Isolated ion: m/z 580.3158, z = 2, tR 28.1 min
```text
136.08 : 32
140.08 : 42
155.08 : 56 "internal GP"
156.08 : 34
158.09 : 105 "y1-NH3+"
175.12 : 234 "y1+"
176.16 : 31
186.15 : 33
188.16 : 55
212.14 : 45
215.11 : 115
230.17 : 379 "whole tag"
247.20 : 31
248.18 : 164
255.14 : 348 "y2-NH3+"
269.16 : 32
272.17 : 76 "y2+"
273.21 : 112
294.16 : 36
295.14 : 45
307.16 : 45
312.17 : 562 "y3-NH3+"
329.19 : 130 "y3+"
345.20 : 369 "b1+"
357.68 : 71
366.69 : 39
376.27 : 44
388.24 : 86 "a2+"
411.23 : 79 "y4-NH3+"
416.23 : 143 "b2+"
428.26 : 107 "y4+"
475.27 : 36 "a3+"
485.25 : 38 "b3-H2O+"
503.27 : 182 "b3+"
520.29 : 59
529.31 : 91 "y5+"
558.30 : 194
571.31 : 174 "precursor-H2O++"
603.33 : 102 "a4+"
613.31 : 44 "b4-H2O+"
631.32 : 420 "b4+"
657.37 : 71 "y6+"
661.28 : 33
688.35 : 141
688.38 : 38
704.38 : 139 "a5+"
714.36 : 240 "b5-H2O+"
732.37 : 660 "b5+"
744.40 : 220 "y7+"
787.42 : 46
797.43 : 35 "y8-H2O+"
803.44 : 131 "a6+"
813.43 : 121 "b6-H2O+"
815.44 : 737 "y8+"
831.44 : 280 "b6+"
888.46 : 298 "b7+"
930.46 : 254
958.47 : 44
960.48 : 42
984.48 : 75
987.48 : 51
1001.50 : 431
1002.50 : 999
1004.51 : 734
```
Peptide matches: {"[+229.1629]-DASQTVGPR": "very strong"}
Modifications: a TMT 6/10/11-plex tag on the N-terminus | Molecular formula: C45[13C]4H83N14[15N]O17 | Error: -2.2 ppm | Intensity explained: 62% | Backbone bonds with an ion: 8 of 8 | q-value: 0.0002 | From protein: Catalase (Cat, P17336) | Position in protein: 37-45 | Organism: Drosophila melanogaster

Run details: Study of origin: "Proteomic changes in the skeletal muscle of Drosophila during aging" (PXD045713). The sample material stems from Drosophila melanogaster. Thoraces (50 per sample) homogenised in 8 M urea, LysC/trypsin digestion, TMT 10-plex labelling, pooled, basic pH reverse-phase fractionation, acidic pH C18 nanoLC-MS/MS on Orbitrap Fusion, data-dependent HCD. Conditions of this sample: run type: fraction series; strain: w1118; material: thorax (skeletal muscle), male; mixed conditions: age 1 week and 8 weeks; fraction: 2. Digestion was done with trypsin. The spectra come from Orbitrap Fusion, and fragmentation was by HCD.